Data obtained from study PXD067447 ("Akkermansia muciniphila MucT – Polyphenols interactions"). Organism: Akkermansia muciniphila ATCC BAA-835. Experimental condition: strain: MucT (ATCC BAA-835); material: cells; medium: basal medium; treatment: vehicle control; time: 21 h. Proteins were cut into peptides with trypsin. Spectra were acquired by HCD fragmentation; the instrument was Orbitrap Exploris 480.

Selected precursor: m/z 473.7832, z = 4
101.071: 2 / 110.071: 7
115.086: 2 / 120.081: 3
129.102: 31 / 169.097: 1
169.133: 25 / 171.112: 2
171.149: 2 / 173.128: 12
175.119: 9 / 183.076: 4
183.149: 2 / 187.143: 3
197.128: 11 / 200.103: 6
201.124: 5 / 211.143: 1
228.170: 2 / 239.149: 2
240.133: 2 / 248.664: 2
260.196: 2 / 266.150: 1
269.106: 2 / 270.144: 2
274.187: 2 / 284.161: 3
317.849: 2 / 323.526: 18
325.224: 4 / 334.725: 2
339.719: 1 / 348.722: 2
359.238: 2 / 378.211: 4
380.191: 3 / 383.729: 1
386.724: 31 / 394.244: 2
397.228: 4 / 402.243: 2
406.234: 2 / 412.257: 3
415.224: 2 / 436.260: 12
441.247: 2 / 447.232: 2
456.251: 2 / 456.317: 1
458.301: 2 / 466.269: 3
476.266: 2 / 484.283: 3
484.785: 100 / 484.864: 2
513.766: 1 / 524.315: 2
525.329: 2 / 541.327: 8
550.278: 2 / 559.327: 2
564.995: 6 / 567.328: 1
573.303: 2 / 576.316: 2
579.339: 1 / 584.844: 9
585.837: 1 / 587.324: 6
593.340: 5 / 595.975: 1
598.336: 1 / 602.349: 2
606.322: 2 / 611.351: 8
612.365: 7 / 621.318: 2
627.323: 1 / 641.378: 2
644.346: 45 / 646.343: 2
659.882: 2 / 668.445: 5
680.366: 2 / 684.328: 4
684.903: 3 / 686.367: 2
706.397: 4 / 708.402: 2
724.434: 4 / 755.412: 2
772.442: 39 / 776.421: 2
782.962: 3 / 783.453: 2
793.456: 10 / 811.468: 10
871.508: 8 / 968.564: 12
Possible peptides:
#1 AQKPVSLSIPVKGGQQVR (99%)
Modifications: none
Calculated mass: 1891.1003 Da
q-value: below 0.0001
From protein: PDZ domain-containing protein (Amuc_2107, B2UPN8)
Protein positions: 502-519
Measured neutral mass: 1891.104 Da
Interpreted peaks: y_1 = 175.119; y_2 = 274.187; y_3 = 402.243; y_5 = 587.324; y_6 = 644.346; y_7 = 772.442; y_7 2+ = 386.724; y_8 = 871.508; y_8 2+ = 436.260; y_9 = 968.564; y_9 2+ = 484.785; y_9 3+ = 323.526; y_10 2+ = 541.327; y_11 2+ = 584.844; y_12 2+ = 641.378; y_13 2+ = 684.903; y_15 2+ = 782.962; b_2 = 200.103; b_5 = 524.315; b_6 = 611.351; b_7 = 724.434; b_8 = 811.468; b_8 2+ = 406.234; y_6-NH3 = 627.323; y_7-NH3 = 755.412; y_7-NH3 2+ = 378.211; y_9-NH3 2+ = 476.266; b_2-NH3 = 183.076; b_6-H2O = 593.340; b_8-H2O = 793.456; b_8-H2O 2+ = 397.228; internal PV-CO = 169.133; internal SL-CO = 173.128; internal IP-CO = 183.149; internal PV = 197.128; internal SL = 201.124; internal IP = 211.143; internal VK = 228.170; internal PVS-H2O = 266.150; internal PVS = 284.161; internal KPV = 325.224; internal KPVS = 412.257; internal PVKGGQ = 567.328; Q immonium = 101.071